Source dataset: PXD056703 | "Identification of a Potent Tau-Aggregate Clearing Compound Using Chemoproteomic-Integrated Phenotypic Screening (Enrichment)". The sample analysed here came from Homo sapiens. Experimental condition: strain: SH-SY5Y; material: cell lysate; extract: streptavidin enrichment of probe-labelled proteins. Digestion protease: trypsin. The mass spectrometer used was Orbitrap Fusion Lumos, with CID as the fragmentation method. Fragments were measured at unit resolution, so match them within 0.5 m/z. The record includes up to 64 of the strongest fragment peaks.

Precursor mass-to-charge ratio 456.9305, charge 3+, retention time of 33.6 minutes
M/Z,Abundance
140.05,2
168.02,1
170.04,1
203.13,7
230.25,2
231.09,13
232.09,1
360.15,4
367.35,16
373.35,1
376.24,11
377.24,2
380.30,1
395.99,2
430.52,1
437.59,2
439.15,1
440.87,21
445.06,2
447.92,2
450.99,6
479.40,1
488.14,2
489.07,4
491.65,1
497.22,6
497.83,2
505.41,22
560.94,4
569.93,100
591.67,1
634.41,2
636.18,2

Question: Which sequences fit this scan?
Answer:
- TEEEFK[TMT6plex]K[TMT6plex] (99%)

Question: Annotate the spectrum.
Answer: 203.13 (a2), 231.09 (b2), 360.15 (b3), 367.35 (y2^2+), 376.24 (y1), 377.24 (y1 M+1), 440.87 (y3^2+), 450.99 (precursor-H2O^3+), 489.07 (b4), 497.22 (b6^2+), 505.41 (y4^2+), 560.94 (y5-H2O^2+), 569.93 (y5^2+)

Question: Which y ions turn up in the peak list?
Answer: y1, y2, y3, y4 and y5.